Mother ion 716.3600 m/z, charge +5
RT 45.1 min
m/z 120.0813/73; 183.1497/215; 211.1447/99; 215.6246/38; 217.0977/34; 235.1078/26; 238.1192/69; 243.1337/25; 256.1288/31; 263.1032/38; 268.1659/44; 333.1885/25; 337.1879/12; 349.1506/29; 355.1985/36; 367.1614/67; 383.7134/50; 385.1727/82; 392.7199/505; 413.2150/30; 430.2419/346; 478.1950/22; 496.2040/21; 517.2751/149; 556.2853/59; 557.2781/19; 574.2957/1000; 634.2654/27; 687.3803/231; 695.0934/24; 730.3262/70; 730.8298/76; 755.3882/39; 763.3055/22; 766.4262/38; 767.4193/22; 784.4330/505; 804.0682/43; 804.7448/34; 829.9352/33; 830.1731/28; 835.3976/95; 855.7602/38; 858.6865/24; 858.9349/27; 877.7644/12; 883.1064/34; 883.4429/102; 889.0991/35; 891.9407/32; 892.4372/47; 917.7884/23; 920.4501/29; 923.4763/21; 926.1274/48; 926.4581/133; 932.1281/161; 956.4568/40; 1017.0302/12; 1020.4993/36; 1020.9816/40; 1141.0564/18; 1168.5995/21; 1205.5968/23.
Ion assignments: 333.1885 y3 +GTR, 430.2419 y4 +P, 215.6246 y4 2+, 517.2751 y5 +S, 574.2957 y6 +G, 687.3803 y7 +L, 784.4330 y8 +P, 392.7199 y8 2+, 1168.5995 y12, 263.1032 b2 +FD, 634.2654 b5 +SFH, 763.3055 b6 +E, 730.3262 b12 2+, 835.3976 b14 2+ +PI, 891.9407 b15 2+ +L, 956.4568 b16 2+ +E, 1205.5968 b20 2+, 804.0682 b20 3+, 932.1281 b24 3+, 413.2150 y4-NH3, 556.2853 y6-H2O, 766.4262 y8-H2O, 383.7134 y8-H2O 2+, 235.1078 a2, 183.1497 int. PI-CO, 211.1447 int. PI, 238.1192 int. PGT-H2O, 243.1337 int. LE, 256.1288 int. PGT, 268.1659 int. PLG, 355.1985 int. PLGS, 385.1727 int. EPGT, 120.0813 imm(F), 730.8298 b12 2+ isotope, 892.4372 b15 2+ isotope
Sequences that fit:
1) FDSFHENTRPPMPILEQKLEPGTEPLGSPGTR	secure
Monoisotopic mass: 3576.7671 Da | Mass error: -1.0 ppm | Matched intensity: 81% | Source protein: Collagen alpha-1(XX) chain (COL20A1, Q9P218) | Location: 1210-1241

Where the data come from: This sample is of Homo sapiens origin. Enzyme: trypsin. Spectra were acquired by HCD fragmentation.